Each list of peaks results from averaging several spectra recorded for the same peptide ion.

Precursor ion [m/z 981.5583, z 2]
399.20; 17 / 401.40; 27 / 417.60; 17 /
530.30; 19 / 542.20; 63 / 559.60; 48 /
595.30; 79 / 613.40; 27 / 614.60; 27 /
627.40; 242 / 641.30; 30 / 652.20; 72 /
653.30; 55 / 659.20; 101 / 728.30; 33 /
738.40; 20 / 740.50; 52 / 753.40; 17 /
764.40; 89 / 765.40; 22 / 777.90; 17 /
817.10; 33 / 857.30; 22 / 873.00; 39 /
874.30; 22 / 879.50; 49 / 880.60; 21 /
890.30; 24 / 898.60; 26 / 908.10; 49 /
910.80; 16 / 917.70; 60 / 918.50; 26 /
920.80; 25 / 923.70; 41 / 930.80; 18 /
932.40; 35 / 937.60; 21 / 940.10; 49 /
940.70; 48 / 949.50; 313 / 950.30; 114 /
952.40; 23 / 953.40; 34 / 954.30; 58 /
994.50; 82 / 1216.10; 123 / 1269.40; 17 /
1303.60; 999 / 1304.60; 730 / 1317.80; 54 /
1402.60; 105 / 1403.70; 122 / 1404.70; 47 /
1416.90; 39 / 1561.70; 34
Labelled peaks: {"y(5)+": 627.40, "y(6)+ +H": 764.40, "y(7)+ +D": 879.50, "y(8)+ +D": 994.50, "y(11)+ +PIV": 1303.60, "y(11)++": 652.20, "y(12)+ +V": 1402.60, "b(6)+": 659.20, "b(14)+": 1561.70, "b(5)-H2O+": 542.20, "b(6)-H2O+": 641.30, "b(7)-H2O+": 738.40, "a(7)+": 728.30, "y(6)+ 13C": 765.40, "y(7)+ 13C": 880.60, "y(11)+ 13C": 1304.60}
Peptide candidates:
* EAVM(ox)IVPIVDDHLILIR, good
Modified residues: oxidation on M4
Monoisotopic mass: 1961.1020 Da
Backbone bonds with an ion: 7 of 16
Source protein: ADP compounds hydrolase NudE (nudE, P45799)
Position in protein: 48-64
Taxon: Escherichia coli
Order not fixed by the main ion series: E1-I5, P7-V9, L15-R17

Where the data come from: Taxonomy: Escherichia coli. The peptide ions were fragmented by CID. Fragment masses are of low resolution, good to about 0.5 m/z.